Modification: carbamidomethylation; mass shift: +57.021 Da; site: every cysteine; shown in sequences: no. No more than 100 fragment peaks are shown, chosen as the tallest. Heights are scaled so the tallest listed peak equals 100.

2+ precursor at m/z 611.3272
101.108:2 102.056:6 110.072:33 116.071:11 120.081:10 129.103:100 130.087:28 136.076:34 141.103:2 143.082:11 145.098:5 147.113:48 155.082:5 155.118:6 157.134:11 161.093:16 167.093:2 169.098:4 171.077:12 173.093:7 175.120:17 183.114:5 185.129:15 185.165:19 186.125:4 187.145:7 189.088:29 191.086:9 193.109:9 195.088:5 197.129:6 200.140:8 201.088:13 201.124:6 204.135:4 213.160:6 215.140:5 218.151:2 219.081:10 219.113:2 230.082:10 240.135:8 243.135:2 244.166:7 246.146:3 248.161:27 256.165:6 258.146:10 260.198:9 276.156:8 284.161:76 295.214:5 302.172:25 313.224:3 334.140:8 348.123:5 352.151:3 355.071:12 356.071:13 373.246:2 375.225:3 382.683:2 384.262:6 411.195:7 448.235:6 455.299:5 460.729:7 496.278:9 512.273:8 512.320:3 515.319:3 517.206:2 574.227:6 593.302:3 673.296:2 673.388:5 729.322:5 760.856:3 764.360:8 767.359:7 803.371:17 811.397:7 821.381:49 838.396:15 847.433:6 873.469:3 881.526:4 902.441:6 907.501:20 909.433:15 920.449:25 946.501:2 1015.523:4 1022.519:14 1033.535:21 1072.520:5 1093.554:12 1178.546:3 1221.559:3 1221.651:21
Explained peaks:
147.113	y1+
276.156	y2+
375.225	y3+
767.359	y7+
838.396	y8+
909.433	y9+
1022.519	y10+
1093.554	y11+
200.140	b2+
313.224	b3+
384.262	b4+
455.299	b5+
512.320	b6+
847.433	b9+
946.501	b10+
129.103	y1-H2O+
130.087	y1-NH3+
258.146	y2-H2O+
183.114	b2-NH3+
295.214	b3-H2O+
101.108	a1+
1221.651	p+
256.165	internal ALA
102.056	immonium E
136.076	immonium Y
Best hit: KALAAGGYDVEK
Chance of being right: 99%
PTMs: none | Precursor mass error: -0.2 ppm | Matched intensity: 33% | Backbone bonds with an ion: 9 of 11

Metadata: Species of origin: Mus musculus. Protein digestion was performed with trypsin. MS instrument: Q Exactive HF. Note that fragments of known charge are reported as if singly charged.